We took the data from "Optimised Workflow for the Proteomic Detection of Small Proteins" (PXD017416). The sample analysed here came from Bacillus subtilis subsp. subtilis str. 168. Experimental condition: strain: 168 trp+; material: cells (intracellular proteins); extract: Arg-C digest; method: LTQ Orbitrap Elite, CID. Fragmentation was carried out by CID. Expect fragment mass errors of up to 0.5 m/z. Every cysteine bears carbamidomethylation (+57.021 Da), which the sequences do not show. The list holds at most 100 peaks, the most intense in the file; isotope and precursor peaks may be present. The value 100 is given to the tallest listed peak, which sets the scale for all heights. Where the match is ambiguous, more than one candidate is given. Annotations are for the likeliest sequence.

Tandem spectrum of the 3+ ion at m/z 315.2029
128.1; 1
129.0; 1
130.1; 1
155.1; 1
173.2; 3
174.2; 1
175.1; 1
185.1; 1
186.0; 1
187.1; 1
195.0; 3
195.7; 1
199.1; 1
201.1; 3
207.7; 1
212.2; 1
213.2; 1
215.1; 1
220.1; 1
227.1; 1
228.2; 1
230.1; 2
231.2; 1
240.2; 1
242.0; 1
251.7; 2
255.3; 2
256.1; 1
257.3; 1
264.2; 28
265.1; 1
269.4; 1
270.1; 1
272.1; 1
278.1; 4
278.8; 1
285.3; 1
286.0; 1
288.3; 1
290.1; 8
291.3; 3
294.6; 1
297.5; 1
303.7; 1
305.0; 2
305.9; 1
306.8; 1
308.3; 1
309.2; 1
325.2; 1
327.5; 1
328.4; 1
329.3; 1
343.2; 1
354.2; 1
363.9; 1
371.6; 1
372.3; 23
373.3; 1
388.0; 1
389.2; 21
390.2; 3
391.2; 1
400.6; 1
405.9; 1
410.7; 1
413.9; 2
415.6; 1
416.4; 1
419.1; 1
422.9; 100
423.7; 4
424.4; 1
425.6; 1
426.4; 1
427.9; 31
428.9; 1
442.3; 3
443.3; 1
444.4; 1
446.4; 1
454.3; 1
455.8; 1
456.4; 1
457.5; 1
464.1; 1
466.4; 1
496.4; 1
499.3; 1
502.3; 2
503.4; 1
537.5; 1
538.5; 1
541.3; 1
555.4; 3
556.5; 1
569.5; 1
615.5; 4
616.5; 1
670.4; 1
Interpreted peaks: y2 290.1 | y3 389.2 | y3(2+) 195.0 | y4(2+) 251.7 | y5 615.5 | y6(2+) 372.3 | y7(2+) 422.9 | b2 201.1 | b4 442.3 | b5 555.4 | b5(2+) 278.1 | y7-H2O(2+) 413.9 | a2 173.2 | y3 M+1 390.2 | b4 M+1 443.3 | b5 M+1 556.5 | y5 M+1 616.5
Putative peptide: VTKIIVDR (99%)
Mods: none
Calculated monoisotopic mass: 942.5862 Da
Error: +0.7 ppm
Explained intensity: 63%
Bond coverage: 6 of 7
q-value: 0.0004
Taxon: Bacillus subtilis